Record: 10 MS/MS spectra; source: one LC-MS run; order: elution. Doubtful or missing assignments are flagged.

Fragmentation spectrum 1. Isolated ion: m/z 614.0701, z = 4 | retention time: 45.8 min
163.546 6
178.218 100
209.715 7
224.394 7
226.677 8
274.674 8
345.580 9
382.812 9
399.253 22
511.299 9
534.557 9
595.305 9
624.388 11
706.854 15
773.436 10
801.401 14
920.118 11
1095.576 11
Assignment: K[+114.0429]VNQKIGSC[+57.0215]TQQDVELHVQK
Estimated probability: 0.30
Could also be: KVNQK[+114.0429]IGSC[+57.0215]TQQDVELHVQK (prob. 0.30); another sequence or form (prob. 0.40)
Localization is not certain.
Ions assigned for the leading candidate:
163.546 6 ?
178.218 100 ?
209.715 7 ?
224.394 7 ?
226.677 8 ?
274.674 8 ?
345.580 9 ?
382.812 9 ?
399.253 22 ?
511.299 9 y(4)
534.557 9 ?
595.305 9 ?
624.388 11 y(5)
706.854 15 ?
773.436 10 ?
801.401 14 b(13)²⁺
920.118 11 ?
1095.576 11 y(9)

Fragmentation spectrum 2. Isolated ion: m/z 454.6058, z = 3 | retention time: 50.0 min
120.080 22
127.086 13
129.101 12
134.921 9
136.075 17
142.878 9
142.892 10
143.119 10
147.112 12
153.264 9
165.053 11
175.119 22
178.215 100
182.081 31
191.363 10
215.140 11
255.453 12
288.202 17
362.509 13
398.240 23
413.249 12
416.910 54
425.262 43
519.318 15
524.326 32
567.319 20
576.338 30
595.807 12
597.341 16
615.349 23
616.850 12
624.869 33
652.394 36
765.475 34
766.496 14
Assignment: LPSGK[+114.0429]LQVHLR
Estimated probability: 0.99
Could also be: none
Molecular formula: C60H104N20O16 | Backbone bonds with an ion: 8 of 10 | Protein's organism: Homo sapiens
Ions assigned:
120.080 22 ?
127.086 13 ?
129.101 12 ?
134.921 9 ?
136.075 17 ?
142.878 9 ?
142.892 10 ?
143.119 10 ?
147.112 12 ?
153.264 9 ?
165.053 11 ?
175.119 22 y(1)
178.215 100 ?
182.081 31 ?
191.363 10 ?
215.140 11 ?
255.453 12 ?
288.202 17 y(2)
362.509 13 ?
398.240 23 ?
413.249 12 GK[+114.0429]L internal
416.910 54 y(10)³⁺
425.262 43 y(3)
519.318 15 ?
524.326 32 y(4)
567.319 20 y(9)-H2O²⁺
576.338 30 y(9)²⁺
595.807 12 ?
597.341 16 b(5)
615.349 23 ?
616.850 12 ?
624.869 33 y(10)²⁺
652.394 36 y(5)
765.475 34 y(6)
766.496 14 ?

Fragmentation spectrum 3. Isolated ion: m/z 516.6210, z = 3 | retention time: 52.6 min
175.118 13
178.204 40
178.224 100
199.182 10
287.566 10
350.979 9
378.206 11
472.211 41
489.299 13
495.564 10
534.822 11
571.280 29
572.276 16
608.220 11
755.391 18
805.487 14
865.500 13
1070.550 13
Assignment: KLHVSVEALVC[+57.0215]HR
Estimated probability: 0.90
Could also be: none
Molecular formula: C67H114N22O18S | Backbone bonds with an ion: 5 of 12 | Protein's organism: Homo sapiens
Ions assigned:
175.118 13 y(1)
178.204 40 ?
178.224 100 ?
199.182 10 ?
287.566 10 ?
350.979 9 ?
378.206 11 y(6)²⁺
472.211 41 y(3)
489.299 13 b(9)²⁺
495.564 10 ?
534.822 11 ?
571.280 29 y(4)
572.276 16 ?
608.220 11 ?
755.391 18 y(6)
805.487 14 ?
865.500 13 ?
1070.550 13 y(9)

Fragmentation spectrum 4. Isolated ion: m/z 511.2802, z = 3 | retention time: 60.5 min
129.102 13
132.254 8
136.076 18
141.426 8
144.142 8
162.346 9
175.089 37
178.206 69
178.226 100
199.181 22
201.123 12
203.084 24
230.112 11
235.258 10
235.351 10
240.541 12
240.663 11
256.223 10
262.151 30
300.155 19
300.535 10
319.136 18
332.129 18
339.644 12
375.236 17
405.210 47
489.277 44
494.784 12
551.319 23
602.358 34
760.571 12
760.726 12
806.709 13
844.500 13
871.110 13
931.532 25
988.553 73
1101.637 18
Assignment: MAEVIGSK[+114.0429]LNISR
Estimated probability: 0.99
Could also be: none
Molecular formula: C64H114N20O21S | Backbone bonds with an ion: 10 of 12 | Protein's organism: Homo sapiens
Ions assigned:
129.102 13 ?
132.254 8 ?
136.076 18 ?
141.426 8 ?
144.142 8 ?
162.346 9 ?
175.089 37 a(2)
178.206 69 ?
178.226 100 ?
199.181 22 ?
201.123 12 IS internal
203.084 24 b(2)
230.112 11 ?
235.258 10 ?
235.351 10 ?
240.541 12 ?
240.663 11 ?
256.223 10 ?
262.151 30 y(2)
300.155 19 AEV internal
300.535 10 ?
319.136 18 ?
332.129 18 b(3)
339.644 12 ?
375.236 17 y(3)
405.210 47 ?
489.277 44 y(4)
494.784 12 y(8)²⁺
551.319 23 y(9)²⁺
602.358 34 y(5)
760.571 12 ?
760.726 12 ?
806.709 13 ?
844.500 13 y(6)
871.110 13 ?
931.532 25 y(7)
988.553 73 y(8)
1101.637 18 y(9)

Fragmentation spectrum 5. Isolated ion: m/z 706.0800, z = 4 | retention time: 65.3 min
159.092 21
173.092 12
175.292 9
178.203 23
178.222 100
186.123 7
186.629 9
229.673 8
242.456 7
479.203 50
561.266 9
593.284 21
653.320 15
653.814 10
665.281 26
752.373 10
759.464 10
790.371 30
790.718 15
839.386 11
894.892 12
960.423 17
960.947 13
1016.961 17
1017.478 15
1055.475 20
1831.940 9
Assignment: EATSTGK[+114.0429]LNQENEHIYNLWC[+57.0215]SGR
Estimated probability: 0.90
Could also be: none
Molecular formula: C118H181N37O42S | Backbone bonds with an ion: 7 of 22 | Protein's organism: Homo sapiens
Ions assigned:
159.092 21 imm(W)
173.092 12 a(2)
175.292 9 ?
178.203 23 ?
178.222 100 ?
186.123 7 ?
186.629 9 ?
229.673 8 ?
242.456 7 ?
479.203 50 y(4)
561.266 9 ?
593.284 21 ?
653.320 15 y(10)²⁺
653.814 10 ?
665.281 26 y(5)
752.373 10 ?
759.464 10 ?
790.371 30 ?
790.718 15 ?
839.386 11 y(13)²⁺
894.892 12 y(14)-NH3²⁺
960.423 17 y(15)²⁺
960.947 13 ?
1016.961 17 y(16)²⁺
1017.478 15 ?
1055.475 20 y(8)
1831.940 9 ?

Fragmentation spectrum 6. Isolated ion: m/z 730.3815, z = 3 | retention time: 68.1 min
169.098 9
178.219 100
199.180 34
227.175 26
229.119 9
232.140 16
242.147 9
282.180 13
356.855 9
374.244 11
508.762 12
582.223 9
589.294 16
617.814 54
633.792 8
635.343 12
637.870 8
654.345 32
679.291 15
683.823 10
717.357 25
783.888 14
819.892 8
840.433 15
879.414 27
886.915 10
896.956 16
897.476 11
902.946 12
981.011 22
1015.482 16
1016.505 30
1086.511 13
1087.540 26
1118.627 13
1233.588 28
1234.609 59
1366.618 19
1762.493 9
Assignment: IDPALLTVTSGK[+114.0429]SIDDNSTK
Estimated probability: 0.90
Could also be: none
Molecular formula: C92H157N25O36 | Backbone bonds with an ion: 7 of 19 | Protein's organism: Homo sapiens
Ions assigned:
169.098 9 ?
178.219 100 ?
199.180 34 ?
227.175 26 ?
229.119 9 b(2)
232.140 16 ?
242.147 9 ?
282.180 13 ?
356.855 9 ?
374.244 11 ?
508.762 12 ?
582.223 9 ?
589.294 16 ?
617.814 54 ?
633.792 8 ?
635.343 12 ?
637.870 8 ?
654.345 32 y(18)³⁺
679.291 15 y(6)
683.823 10 y(12)²⁺
717.357 25 ?
783.888 14 y(14)²⁺
819.892 8 ?
840.433 15 y(15)²⁺
879.414 27 y(8)
886.915 10 ?
896.956 16 y(16)²⁺
897.476 11 ?
902.946 12 ?
981.011 22 y(18)²⁺
1015.482 16 ?
1016.505 30 ?
1086.511 13 ?
1087.540 26 ?
1118.627 13 ?
1233.588 28 ?
1234.609 59 ?
1366.618 19 y(12)
1762.493 9 ?

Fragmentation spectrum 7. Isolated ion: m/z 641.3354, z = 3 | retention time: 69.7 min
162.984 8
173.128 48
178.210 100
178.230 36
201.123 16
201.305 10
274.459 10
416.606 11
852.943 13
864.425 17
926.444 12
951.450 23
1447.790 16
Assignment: SLSTK[+114.0429]INLSDMQTEIK
Estimated probability: 0.60
Could also be: another sequence or form (prob. 0.40)
Ions assigned:
162.984 8 ?
173.128 48 a(2)
178.210 100 ?
178.230 36 ?
201.123 16 b(2)
201.305 10 ?
274.459 10 ?
416.606 11 ?
852.943 13 y(14)-NH3²⁺
864.425 17 y(7)
926.444 12 ?
951.450 23 y(8)
1447.790 16 ?

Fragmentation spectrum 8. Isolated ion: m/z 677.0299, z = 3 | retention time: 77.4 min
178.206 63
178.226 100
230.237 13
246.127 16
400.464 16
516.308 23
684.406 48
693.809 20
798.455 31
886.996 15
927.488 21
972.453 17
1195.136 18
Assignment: LGSFNLEK[+114.0429]VENPAEVIR
Estimated probability: 0.90
Could also be: none
Molecular formula: C89H145N25O29 | Backbone bonds with an ion: 4 of 16 | Protein's organism: Homo sapiens
Ions assigned:
178.206 63 ?
178.226 100 ?
230.237 13 ?
246.127 16 ?
400.464 16 ?
516.308 23 y(4)
684.406 48 y(6)
693.809 20 ?
798.455 31 y(7)
886.996 15 ?
927.488 21 y(8)
972.453 17 ?
1195.136 18 ?

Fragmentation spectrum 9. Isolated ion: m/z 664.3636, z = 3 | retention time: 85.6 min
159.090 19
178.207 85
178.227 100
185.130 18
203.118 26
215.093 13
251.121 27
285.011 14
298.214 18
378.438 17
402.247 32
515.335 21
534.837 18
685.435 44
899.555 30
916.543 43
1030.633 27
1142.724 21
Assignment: FMGTELNGK[+114.0429]TLGILGLGR
Estimated probability: 0.60
Could also be: another sequence or form (prob. 0.40)
Ions assigned:
159.090 19 ?
178.207 85 ?
178.227 100 ?
185.130 18 ?
203.118 26 ?
215.093 13 ?
251.121 27 a(2)
285.011 14 ?
298.214 18 ?
378.438 17 ?
402.247 32 y(4)
515.335 21 y(5)
534.837 18 ?
685.435 44 y(7)
899.555 30 y(9)
916.543 43 ?
1030.633 27 ?
1142.724 21 ?

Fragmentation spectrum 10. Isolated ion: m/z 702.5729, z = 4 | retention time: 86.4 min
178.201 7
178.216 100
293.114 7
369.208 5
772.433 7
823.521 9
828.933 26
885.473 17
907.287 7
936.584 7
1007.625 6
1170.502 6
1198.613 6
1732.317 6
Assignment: LADC[+57.0215]DC[+57.0215]DGMLDEEEFALAK[+114.0429]HLIK
Estimated probability: 0.85
Could also be: another sequence or form (prob. 0.15)
Molecular formula: C118H187N31O42S3 | Backbone bonds with an ion: 6 of 22 | Protein's organism: Homo sapiens
Ions assigned:
178.201 7 ?
178.216 100 ?
293.114 7 ?
369.208 5 ?
772.433 7 ?
823.521 9 y(6)
828.933 26 y(13)²⁺
885.473 17 y(14)²⁺
907.287 7 b(8)
936.584 7 y(7)
1007.625 6 y(8)
1170.502 6 ?
1198.613 6 ?
1732.317 6 ?

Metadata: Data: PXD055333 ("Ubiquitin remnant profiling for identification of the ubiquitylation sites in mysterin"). The origin of the sample is Homo sapiens. Digestion was done with trypsin. These are HCD spectra acquired on Orbitrap Fusion Lumos.